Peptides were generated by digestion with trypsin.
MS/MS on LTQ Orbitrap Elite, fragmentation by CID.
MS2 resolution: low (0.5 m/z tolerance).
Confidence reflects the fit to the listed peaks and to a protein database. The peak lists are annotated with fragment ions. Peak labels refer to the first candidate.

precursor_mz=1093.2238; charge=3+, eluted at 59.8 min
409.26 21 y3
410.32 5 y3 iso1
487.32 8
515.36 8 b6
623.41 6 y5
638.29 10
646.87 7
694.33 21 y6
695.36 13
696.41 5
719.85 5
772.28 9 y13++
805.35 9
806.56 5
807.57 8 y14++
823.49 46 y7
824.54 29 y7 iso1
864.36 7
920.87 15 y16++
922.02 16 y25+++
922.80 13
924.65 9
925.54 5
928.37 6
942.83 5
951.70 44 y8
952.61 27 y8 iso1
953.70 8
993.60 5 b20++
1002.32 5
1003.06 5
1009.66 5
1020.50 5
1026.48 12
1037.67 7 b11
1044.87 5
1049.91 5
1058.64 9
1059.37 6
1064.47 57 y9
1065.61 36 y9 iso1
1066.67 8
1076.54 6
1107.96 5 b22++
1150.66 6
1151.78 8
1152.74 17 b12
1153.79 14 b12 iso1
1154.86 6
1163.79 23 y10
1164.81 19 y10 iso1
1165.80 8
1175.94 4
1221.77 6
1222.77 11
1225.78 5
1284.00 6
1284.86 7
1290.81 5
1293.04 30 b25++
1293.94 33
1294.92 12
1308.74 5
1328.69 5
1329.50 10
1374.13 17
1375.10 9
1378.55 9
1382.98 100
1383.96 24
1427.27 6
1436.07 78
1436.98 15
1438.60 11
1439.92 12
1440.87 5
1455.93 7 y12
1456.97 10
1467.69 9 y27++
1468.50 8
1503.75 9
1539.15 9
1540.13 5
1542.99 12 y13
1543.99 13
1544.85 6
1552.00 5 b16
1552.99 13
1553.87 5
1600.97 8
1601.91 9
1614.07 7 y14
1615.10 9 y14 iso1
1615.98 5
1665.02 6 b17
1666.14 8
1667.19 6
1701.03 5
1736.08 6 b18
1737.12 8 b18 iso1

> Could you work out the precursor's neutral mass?
3276.650 Da = 3 × (m/z − 1.00728).

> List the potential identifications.
AMAAGIPGIRVDGNDLLASYEVIKEAVDYAR
Estimated probability: 90%
Lower-ranked matches: none